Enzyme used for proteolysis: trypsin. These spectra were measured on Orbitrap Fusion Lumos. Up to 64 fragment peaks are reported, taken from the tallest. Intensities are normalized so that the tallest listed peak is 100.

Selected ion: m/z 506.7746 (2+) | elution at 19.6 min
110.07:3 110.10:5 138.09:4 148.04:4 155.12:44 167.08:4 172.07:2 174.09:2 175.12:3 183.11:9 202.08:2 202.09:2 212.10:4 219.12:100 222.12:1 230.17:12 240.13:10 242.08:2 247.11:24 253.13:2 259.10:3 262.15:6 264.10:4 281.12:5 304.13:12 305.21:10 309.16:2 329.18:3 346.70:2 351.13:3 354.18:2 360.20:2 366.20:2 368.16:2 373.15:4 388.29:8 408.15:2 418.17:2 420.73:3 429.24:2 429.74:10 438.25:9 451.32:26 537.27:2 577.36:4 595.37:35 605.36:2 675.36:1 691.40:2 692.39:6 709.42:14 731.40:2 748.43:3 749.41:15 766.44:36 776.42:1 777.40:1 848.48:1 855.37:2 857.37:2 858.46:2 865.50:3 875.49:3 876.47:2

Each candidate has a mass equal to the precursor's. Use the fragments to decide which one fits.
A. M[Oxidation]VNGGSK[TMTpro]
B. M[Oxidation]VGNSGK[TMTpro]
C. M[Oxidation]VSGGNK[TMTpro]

Final answer: B, M[Oxidation]VGNSGK[TMTpro].

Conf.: confident, 99%
Peak identities: 451.32 [y1 +K[TMTpro]]; 595.37 [y3 +SG]; 709.42 [y4 +N]; 766.44 [y5 +G]; 865.50 [y6 +V]; 247.11 [b2 +M[Oxidation]V]; 304.13 [b3 +G]; 418.17 [b4 +N]; 577.36 [y3-H2O]; 691.40 [y4-H2O]; 692.39 [y4-NH3]; 346.70 [y4-NH3²⁺]; 748.43 [y5-H2O]; 749.41 [y5-NH3]; 848.48 [y6-NH3]; 183.11 [b2-CH4SO]; 240.13 [b3-CH4SO]; 354.18 [b4-CH4SO]; 219.12 [a2]; 172.07 [internal GN]; 202.08 [internal NS]; 259.10 [internal GNS]; 305.21 [cleaved tag]